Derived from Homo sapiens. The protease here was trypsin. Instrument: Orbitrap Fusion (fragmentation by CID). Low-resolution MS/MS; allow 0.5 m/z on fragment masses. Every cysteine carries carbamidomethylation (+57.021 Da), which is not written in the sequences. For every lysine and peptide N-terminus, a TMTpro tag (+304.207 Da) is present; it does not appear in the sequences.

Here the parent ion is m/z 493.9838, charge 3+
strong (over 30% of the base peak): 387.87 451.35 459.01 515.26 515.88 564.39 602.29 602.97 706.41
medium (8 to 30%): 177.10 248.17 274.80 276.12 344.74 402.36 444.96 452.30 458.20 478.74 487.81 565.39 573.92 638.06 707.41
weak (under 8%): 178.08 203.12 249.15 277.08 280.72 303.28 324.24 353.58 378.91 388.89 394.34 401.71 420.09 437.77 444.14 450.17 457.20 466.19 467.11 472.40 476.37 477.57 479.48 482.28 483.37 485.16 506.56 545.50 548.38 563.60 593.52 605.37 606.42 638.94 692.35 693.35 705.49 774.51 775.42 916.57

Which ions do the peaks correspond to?
* 451.35 = y1 +K
* 564.39 = y2 +L
* 774.51 = y4 +PL
* 387.87 = y4^2
* 706.41 = b4
* 402.36 = b5^2 +P
* 916.57 = b6 +L
* 459.01 = b6^2
* 515.26 = b7^2 +L
* 344.74 = b4-H2O^2
* 452.30 = y1 iso1
* 565.39 = y2 iso1
* 707.41 = b4 iso1
* 775.42 = y4 iso1

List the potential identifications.
TATQPLLK
How sure: 90%
Could also be: none

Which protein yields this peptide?
Solute carrier family 12 member 2 (SLC12A2, P55011), residues 984 to 991.

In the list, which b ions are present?
b4, b5, b6 and b7.